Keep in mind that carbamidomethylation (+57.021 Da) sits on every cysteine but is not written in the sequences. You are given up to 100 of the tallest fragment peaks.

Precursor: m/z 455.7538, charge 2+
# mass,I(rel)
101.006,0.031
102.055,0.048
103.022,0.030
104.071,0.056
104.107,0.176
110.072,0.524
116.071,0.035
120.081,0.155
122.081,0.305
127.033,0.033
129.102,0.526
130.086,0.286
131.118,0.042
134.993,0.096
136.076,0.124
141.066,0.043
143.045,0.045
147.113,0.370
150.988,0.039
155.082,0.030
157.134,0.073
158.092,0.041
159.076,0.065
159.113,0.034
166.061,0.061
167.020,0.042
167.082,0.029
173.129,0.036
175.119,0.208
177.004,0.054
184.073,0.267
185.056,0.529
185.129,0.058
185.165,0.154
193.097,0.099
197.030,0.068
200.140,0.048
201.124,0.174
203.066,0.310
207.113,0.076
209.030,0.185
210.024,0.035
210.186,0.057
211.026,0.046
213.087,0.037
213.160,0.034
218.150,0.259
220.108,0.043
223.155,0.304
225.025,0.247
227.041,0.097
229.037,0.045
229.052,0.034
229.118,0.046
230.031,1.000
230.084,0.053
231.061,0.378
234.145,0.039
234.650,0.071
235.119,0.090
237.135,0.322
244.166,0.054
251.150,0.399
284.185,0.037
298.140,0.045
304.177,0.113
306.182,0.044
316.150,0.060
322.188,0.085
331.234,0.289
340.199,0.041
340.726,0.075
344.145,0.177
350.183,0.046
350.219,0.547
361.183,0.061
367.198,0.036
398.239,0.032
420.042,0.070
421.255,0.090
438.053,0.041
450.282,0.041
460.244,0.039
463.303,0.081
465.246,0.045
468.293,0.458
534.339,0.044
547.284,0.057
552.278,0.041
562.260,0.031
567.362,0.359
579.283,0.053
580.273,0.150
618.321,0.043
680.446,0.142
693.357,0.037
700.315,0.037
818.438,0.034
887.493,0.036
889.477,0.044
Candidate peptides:
- DDLVHIAK (prob. 0.99)
Mass error: +1.2 ppm
Share of listed intensity explained: 44%
Bonds covered: 7 of 7
Order not shown by the fragments: none
Ion assignments: imm. H (110.072); y1-18 (129.102); y1-17 (130.086); y1 (147.113); y2-18 (200.140); y2-17 (201.124); a2 (203.066); y2 (218.150); b2 (231.061); y4^2 (234.650); y5^2 (284.185); a3 (316.150); HIA internal (322.188); y3 (331.234); y6^2 (340.726); b3 (344.145); LVH internal (350.219); y7^2 (398.239); VHIA internal (421.255); y4-18 (450.282); LVHI internal (463.303); DLVH internal (465.246); y4 (468.293); a5 (552.278); b5-18 (562.260); y5 (567.362); b5 (580.273); y6 (680.446); b6 (693.357)

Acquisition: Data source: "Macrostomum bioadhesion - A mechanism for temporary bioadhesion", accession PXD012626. The specimen is from Macrostomum lignano. Recorded for this sample: strain: DV1. The enzyme used for digestion was trypsin. The spectra come from Q Exactive, and fragmentation was by HCD.